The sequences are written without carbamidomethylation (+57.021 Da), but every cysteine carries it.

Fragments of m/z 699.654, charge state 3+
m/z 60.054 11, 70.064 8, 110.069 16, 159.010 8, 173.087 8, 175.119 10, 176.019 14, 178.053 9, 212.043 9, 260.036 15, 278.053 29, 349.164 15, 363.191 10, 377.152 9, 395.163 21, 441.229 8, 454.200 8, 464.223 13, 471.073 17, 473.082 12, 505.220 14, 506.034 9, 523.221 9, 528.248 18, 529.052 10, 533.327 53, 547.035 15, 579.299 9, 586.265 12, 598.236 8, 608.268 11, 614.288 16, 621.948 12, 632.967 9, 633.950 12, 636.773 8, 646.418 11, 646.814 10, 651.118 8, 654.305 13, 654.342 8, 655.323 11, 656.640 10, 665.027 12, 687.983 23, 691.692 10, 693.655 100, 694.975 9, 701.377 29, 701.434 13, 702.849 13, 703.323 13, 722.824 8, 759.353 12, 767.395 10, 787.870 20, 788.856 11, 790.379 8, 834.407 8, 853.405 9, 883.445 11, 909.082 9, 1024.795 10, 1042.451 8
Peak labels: 175.12 = y1 +R | 363.19 = y3 +ST | 654.31 = y5 +YQ | 767.40 = y6 +I | 1042.45 = y8 +CD | 759.35 = y12++ | 787.87 = y13++ +G | 656.64 = y17+++ | 395.16 = b4 | 523.22 = b5 +Q | 790.38 = b8 +GPL | 464.22 = b9++ +H | 528.25 = b10++ +Q | 608.27 = b11++ +C | 377.15 = b4-H2O | 505.22 = b5-H2O | 173.09 = a2 | 693.66 = p-H2O+++ | 70.06 = immonium P | 110.07 = immonium H
Best candidate: EAGHQGPLHQCDIYQSTR
Est. probability: 0.99
Modifications: only the fixed ones
Chemical formula: C87H133N29O30S
Calculated monoisotopic mass: 2095.9494 Da
Intensity explained: 37%
Bonds covered: 12 of 17
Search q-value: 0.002
Residues the ladder does not order: A2-H4, P7-L8, Y14-Q15, S16-T17

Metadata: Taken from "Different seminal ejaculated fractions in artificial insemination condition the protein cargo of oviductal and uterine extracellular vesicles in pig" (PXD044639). The biological source of the sample is Sus scrofa domesticus. Proteins were cut into peptides with trypsin. Fragmentation method: CID.